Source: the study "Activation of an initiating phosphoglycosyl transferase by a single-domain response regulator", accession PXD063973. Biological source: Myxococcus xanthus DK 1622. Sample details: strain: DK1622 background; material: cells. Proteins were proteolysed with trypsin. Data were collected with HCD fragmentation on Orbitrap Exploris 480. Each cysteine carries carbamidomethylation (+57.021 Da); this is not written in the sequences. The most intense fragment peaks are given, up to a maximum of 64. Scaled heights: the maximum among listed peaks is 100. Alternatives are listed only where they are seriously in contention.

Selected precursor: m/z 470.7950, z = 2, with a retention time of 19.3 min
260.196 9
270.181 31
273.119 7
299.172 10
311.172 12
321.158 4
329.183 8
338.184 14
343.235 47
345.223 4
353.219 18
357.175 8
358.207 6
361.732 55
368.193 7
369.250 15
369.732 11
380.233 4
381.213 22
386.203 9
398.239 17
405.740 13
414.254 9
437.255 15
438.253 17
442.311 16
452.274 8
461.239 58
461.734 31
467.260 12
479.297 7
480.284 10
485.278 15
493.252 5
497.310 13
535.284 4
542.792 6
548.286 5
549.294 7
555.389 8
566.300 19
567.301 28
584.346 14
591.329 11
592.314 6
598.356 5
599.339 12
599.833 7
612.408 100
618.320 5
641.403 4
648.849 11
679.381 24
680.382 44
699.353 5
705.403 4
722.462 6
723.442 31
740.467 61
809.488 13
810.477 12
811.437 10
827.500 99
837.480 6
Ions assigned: 343.235 y3 +VPK; 555.389 y5 +LV; 612.408 y6 +G; 740.467 y7 +Q; 827.500 y8 +S; 414.254 y8 2+; 329.183 b3 +LSQ; 386.203 b4 +G; 598.356 b6 +LV; 723.442 y7-NH3; 809.488 y8-H2O; 810.477 y8-NH3; 405.740 y8-NH3 2+; 311.172 b3-H2O; 368.193 b4-H2O; 358.207 a4; 270.181 internal GLV; 273.119 internal SQG; 299.172 internal QGL; 369.250 internal GLVV; 398.239 internal QGLV
Interpretation: LSQGLVVPK (prob. 99%)
Molecular formula: C43H77N11O12
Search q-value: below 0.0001
Protein's organism: Myxococcus xanthus